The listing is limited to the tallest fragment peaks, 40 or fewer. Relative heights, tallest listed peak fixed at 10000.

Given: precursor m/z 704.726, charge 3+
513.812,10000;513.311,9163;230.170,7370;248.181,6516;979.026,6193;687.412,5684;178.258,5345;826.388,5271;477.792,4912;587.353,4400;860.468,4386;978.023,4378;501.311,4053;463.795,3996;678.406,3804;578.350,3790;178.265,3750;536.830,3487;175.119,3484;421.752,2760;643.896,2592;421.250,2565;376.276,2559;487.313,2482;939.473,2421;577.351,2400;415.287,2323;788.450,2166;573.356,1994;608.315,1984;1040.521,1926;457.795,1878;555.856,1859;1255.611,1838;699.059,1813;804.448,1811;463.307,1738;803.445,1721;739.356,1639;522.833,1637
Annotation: tag ion 230.170; b11^2+ 687.412; y8 826.388; b9^2+ 587.353; b7^2+ 501.311; b11-H2O^2+ 678.406; b9-H2O^2+ 578.350; b8^2+ 536.830; y1 175.119; b10^2+ 643.896; y9 939.473; b13^2+ 788.450; y6 608.315; y10 1040.521; b6^2+ 457.795; y13 1255.611; y7 739.356
Top candidate: [TMT6plex]-AK[TMT6plex]AGAGSATLSMAYAGAR
Confidence: 99%
Lower-ranked matches: nothing close
Chemical formula: C85[13C]8H156N24[15N]2O27S
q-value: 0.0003
Observed mass: 2111.156 Da

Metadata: Species sampled: Cricetulus griseus. RIPA lysis, DTT/iodoacetamide, SP3 cleanup, on-bead trypsin digestion, TMT10plex labelling, pooling, basic reversed-phase fractionation into 24 fractions; nanoLC C18 90 min gradient, Orbitrap Fusion Lumos, data-dependent top-15 HCD MS2. The sample: tmt channels: CHO-K1-IgG cells, CHL-YN-IgG cells, lung tissue (triplicates); fraction: 23. Protein digestion was performed with trypsin. Instrument: Orbitrap Fusion Lumos (fragmentation by HCD).